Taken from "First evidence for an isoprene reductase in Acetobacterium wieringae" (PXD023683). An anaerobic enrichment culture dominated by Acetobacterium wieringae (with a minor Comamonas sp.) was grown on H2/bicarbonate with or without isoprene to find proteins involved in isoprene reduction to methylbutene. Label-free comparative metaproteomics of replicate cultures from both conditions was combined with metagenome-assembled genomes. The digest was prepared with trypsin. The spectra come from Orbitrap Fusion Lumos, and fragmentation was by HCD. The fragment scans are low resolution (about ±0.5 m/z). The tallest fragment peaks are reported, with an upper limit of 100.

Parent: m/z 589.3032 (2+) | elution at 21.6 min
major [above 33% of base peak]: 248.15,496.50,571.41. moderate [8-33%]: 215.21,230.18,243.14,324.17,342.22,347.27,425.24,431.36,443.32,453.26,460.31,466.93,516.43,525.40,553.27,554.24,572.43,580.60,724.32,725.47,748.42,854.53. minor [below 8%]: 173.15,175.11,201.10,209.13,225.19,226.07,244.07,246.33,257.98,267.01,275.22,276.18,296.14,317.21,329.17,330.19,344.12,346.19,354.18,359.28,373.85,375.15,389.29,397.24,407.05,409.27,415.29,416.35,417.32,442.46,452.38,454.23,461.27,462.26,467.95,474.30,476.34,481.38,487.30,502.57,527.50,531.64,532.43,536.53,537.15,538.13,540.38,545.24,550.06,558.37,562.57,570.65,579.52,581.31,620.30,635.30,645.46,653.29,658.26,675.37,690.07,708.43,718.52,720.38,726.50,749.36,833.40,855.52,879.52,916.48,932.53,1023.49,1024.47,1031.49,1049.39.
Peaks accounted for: 246.33 is y2; 317.21 is y3; 525.40 is y5; 725.47 is y7; 854.53 is y8; 496.50 is y9++; 324.17 is b3; 453.26 is b4; 653.29 is b6; 724.32 is b7; 431.36 is b8++; 932.53 is b9; 466.93 is b9++; 1031.49 is b10; 516.43 is b10++; 708.43 is y7-NH3; 635.30 is b6-H2O; 296.14 is a3; 425.24 is a4; 580.60 is prec-H2O++; 726.50 is y7 isotope; 855.52 is y8 isotope
Interpretation: DAHETVAHAVK (confidence 0.99)
Chemical formula: C50H80N16O17
Calculated monoisotopic mass: 1176.5887 Da
Bonds covered: 8 of 10
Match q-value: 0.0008
Residues the ladder does not order: D1-A2, T5-V6